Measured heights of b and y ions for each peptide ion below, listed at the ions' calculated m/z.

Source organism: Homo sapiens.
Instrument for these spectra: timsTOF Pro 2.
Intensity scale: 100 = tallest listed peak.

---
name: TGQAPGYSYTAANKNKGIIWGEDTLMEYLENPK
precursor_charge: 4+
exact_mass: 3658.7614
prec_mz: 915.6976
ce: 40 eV
mz: [244.17,287.14,358.17,487.25,512.24,512.25,600.34,763.40,892.44,911.96,919.44,925.41,1023.48,1026.45,1125.56,1136.57,1154.57,1352.64,1384.67,1449.19]
intensity: [75,80,64,98,16,96,60,44,39,34,51,50,53,100,93,75,81,28,50,54]
annotation: ["y2","b3","b4","y4","y8++","b6","y5","y6","y7","b18++","y15++","b9","y8","b10","y19++","y9","b22++","y11","b26++","b27++"]

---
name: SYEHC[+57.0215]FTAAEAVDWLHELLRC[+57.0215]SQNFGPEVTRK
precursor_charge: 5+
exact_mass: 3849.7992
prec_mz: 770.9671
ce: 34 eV
mz: [365.22,404.26,463.18,467.26,498.70,503.33,517.20,524.28,534.22,598.74,632.37,634.26,677.23,683.79,729.43,741.30,786.45,824.30,902.98,925.35,959.41,967.50,996.39,1036.03,1067.43,1185.61,1243.12,1267.50,1481.60]
intensity: [54,6,100,42,49,35,29,54,49,95,53,87,47,54,54,78,40,47,52,58,50,42,41,55,56,50,38,28,65]
annotation: ["y6++","y3","b7++","y8++","b8++","y4","b4","y9++","b9++","b10++","y5","b11++","b5","b12++","y6","b13++","y7","b6","y15++","b7","b16++","y16++","b8","y17++","b9","y19++","y20++","b11","b13"]

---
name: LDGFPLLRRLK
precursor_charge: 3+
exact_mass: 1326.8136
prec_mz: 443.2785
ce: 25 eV
mz: [416.30,448.31,521.85,534.82,550.36,572.40,591.36,607.87,798.57]
intensity: [10,18,16,16,100,8,13,82,16]
annotation: ["y3","y7++","y8++","b9++","y9++","y4","b10++","y10++","y6"]

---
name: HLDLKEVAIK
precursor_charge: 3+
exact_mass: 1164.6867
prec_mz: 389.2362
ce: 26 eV
mz: [251.15,331.23,366.18,418.24,430.30,453.76,479.26,559.34,687.44,800.52,835.47]
intensity: [87,67,97,100,99,62,43,71,59,59,22]
annotation: ["b2","y3","b3","b7++","y4","b8++","b4","y5","y6","y7","b7"]

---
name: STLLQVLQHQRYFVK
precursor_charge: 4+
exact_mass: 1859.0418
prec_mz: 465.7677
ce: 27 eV
mz: [489.27,543.31,553.30,609.84,659.37,712.41,723.40,779.95]
intensity: [47,40,77,98,75,43,68,100]
annotation: ["y7++","b5","y8++","y9++","y10++","y5","y11++","y12++"]

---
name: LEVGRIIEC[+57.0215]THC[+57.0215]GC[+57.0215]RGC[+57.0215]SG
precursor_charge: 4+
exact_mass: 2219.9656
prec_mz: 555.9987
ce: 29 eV
mz: [323.10,525.69,555.32,576.21,656.23,668.41,696.26,720.75,753.28,777.29,913.31,1050.37]
intensity: [67,60,41,60,71,75,19,69,100,100,34,22]
annotation: ["y3","y9++","b5","y10++","y11++","b6","y6","y12++","y7","y13++","y8","y9"]

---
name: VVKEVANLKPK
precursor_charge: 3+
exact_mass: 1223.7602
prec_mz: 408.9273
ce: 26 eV
mz: [244.17,449.77,456.28,513.82,563.35,599.39,626.39,670.42,769.49,898.54]
intensity: [36,65,55,100,87,50,35,75,43,34]
annotation: ["y2","y8++","b4","y9++","y10++","y5","b6","y6","y7","y8"]

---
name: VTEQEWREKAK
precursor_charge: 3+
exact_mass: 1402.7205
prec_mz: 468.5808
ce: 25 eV
mz: [330.17,346.24,409.24,458.22,537.79,593.80,602.31,631.39,652.83,817.47,946.51,1074.57,1203.61]
intensity: [19,31,40,29,42,27,100,25,95,25,16,13,33]
annotation: ["b3","y3","y6++","b4","y8++","b9++","y9++","y5","y10++","y6","y7","y8","y9"]

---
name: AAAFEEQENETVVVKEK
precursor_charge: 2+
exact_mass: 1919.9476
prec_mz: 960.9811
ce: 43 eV
mz: [404.25,503.32,602.39,802.50,931.55,1045.59,1174.63,1302.69]
intensity: [100,37,33,62,100,42,52,50]
annotation: ["y3","y4","y5","y7","y8","y9","y10","y11"]

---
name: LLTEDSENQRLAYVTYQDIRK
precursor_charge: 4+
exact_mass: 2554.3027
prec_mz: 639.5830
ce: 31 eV
mz: [303.21,416.30,462.25,511.79,593.32,650.33,659.38,767.38,788.37,816.92,822.45,923.49,949.00,992.52,1022.56,1050.03]
intensity: [29,39,66,59,55,78,54,53,44,17,28,31,50,15,37,100]
annotation: ["y2","y3","y7++","y8++","y9++","b11++","y5","b13++","b7","b14++","y6","y7","y15++","y16++","y8","y17++"]

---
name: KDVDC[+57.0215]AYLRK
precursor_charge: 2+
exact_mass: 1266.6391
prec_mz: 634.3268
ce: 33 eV
mz: [458.22,579.36,650.40,810.43,925.46,965.44,1024.52,1139.55]
intensity: [54,99,66,54,85,100,93,84]
annotation: ["b4","y4","y5","y6","y7","b8","y8","y9"]

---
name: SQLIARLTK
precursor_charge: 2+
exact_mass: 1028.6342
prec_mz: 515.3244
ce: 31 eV
mz: [216.10,248.16,329.18,361.24,442.27,517.35,588.38,669.40,701.47,782.49,814.55,883.54,942.61]
intensity: [38,38,53,22,16,31,71,7,40,15,100,11,11]
annotation: ["b2","y2","b3","y3","b4","y4","y5","b6","y6","b7","y7","b8","y8"]

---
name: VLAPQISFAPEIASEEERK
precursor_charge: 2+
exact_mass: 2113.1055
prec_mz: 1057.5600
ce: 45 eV
mz: [284.20,509.31,622.39,848.41,927.53,1187.59,1405.70]
intensity: [100,84,70,82,59,81,67]
annotation: ["b3","b5","b6","y7","b9","y10","y12"]

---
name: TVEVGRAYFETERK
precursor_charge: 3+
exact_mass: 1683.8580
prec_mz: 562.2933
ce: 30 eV
mz: [303.21,330.17,405.21,432.26,512.27,533.30,576.79,600.31,628.82,662.35,678.36,713.39,742.88,769.88,792.41,809.42,876.46,972.48,1023.53,1043.52,1152.57]
intensity: [9,22,14,20,3,14,12,24,49,10,68,6,100,15,13,8,9,11,11,10,17]
annotation: ["y2","b3","y6++","y3","b9++","y4","b10++","y9++","y10++","y5","y11++","b7","y12++","b13++","y13++","y6","b8","y7","b9","y8","b10"]